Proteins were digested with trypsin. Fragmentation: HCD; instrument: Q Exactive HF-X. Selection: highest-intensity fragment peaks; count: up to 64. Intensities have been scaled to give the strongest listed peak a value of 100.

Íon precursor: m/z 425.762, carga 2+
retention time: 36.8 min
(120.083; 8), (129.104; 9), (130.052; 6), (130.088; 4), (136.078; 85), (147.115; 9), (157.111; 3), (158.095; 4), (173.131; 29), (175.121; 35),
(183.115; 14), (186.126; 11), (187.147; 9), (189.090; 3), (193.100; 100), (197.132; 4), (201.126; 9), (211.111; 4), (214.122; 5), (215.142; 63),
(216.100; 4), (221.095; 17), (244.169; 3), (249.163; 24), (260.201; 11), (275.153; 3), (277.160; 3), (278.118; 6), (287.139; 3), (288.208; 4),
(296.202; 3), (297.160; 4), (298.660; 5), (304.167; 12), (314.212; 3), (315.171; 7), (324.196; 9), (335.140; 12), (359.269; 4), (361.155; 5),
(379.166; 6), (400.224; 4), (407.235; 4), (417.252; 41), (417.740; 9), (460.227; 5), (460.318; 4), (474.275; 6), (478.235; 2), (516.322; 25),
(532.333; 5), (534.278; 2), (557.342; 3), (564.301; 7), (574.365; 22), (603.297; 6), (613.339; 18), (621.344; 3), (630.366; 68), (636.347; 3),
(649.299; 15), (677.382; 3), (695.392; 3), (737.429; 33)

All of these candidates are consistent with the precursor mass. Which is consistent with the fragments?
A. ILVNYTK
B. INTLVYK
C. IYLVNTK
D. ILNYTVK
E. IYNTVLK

E
Series b and y, matched ions: 2 for A, 2 for B, 4 for C, 2 for D and 7 for E.

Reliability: confident, 99%
Ion assignments:
mz,ion
147.115,y1
260.201,y2
359.269,y3
460.318,y4
574.365,y5
737.429,y6
277.160,b2
129.104,y1-18
130.088,y1-17
557.342,y5-17
249.163,a2
417.252,precursor-17^2
296.202,int(TVL-18)
297.160,int(NTV-18)
314.212,int(TVL)
315.171,int(NTV)
361.155,int(YNT-18)
379.166,int(YNT)
478.235,int(YNTV)
136.078,imm Y